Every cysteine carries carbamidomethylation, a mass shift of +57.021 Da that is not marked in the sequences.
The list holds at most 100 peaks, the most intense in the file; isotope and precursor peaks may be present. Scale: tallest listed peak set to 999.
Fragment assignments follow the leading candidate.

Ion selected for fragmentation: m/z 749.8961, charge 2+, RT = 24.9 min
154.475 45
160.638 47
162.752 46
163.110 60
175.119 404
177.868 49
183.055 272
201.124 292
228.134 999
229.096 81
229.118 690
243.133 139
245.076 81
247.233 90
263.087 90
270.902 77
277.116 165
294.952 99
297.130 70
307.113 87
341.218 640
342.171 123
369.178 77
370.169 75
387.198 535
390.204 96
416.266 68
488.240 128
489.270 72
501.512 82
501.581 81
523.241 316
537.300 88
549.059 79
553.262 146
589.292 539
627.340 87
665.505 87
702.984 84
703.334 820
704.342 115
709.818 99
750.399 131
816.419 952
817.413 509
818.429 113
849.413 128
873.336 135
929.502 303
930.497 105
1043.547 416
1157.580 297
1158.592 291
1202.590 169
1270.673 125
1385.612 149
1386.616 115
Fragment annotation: 175.119 y1; 201.124 a2; 228.134 internal LN; 229.118 b2; 243.133 internal EL; 341.218 internal NLL; 370.169 y3-NH3; 387.198 y3; 488.240 y4; 553.262 b5-NH3; 589.292 y5; 703.334 y6; 704.342 y6 M+1; 816.419 y7; 929.502 y8; 1043.547 y9; 1157.580 y10; 1158.592 y10 M+1; 1270.673 y11
Top candidate: VELNNLLNTTPDR 99%
Molecular formula: C63H107N19O23
Monoisotopic mass: 1497.7787 Da
Precursor error: -0.7 ppm
Explained intensity: 64%
Backbone bonds with an ion: 10 of 12
Source protein: Elongator complex protein 6 (ELP6, Q0PNE2)
Protein's organism: Homo sapiens
Observed mass: 1497.778 Da

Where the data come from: organism=Homo sapiens. A COFRADIC protocol is applied to enrich ubiquitinated peptides from a native human Jurkat cell lysate and map endogenous ubiquitination sites without tagged ubiquitin or remnant antibodies. A single lysate was processed and its COFRADIC fractions were analysed separately by LC-MS/MS. Sample conditions: run type: fraction series; strain: Jurkat; material: cell lysate; extract: ubiquitinated peptides (COFRADIC enrichment); method: Q Exactive. Fragmentation technique: HCD.